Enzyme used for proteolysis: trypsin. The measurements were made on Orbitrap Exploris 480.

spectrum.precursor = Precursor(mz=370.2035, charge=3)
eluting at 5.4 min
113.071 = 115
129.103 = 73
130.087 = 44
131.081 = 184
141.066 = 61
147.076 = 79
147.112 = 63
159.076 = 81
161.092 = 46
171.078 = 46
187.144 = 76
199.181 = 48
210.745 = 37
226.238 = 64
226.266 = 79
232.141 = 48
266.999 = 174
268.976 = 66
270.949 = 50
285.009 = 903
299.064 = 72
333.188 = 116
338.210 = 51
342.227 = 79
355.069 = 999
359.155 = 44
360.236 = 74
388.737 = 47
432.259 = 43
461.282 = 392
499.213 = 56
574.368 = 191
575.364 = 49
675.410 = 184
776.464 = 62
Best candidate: GTSSTTITGRK
Chance of being right: 99%
Chemical formula: C44H81N15O18
Precursor mass error: +0.2 ppm
Share of listed intensity explained: 34%
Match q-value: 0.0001
Labelled peaks:
- y1-H2O, 129.103
- y1-NH3, 130.087
- a2, 131.081
- b2-H2O, 141.066
- y1, 147.112
- b2, 159.076
- y6++, 338.210
- y3-H2O, 342.227
- y3, 360.236
- y7++, 388.737
- y8++, 432.259
- y4, 461.282
- y5, 574.368
- y6, 675.410
- y7, 776.464